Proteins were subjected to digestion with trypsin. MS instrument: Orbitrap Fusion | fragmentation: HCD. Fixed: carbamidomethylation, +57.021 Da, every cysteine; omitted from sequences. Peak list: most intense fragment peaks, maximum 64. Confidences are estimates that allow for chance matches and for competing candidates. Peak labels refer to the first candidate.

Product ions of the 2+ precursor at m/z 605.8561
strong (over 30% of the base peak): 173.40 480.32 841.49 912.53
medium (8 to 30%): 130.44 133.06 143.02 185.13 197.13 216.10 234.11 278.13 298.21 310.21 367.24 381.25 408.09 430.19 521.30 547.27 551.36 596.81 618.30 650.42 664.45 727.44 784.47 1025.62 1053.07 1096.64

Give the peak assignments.
mz,ion
133.06,y1
234.11,y2
547.27,y5
618.30,y6
381.25,b4
480.32,b5
664.45,b7
216.10,y2-H2O
430.19,y4-H2O
310.21,internal IPV
367.24,internal GIPV

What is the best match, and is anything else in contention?
LGIPVIAVVDTN
Confidence: high, 99%

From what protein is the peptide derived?
Small ribosomal subunit protein uS2 (rpsB, A0A0D8FWS9), residues 182 to 193.

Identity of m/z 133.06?
At m/z 133.06 the ion is y1, which denotes the last residue (N), charge 1+.

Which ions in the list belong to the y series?
y1, y2, y5 and y6.

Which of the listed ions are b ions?
b4, b5 and b7.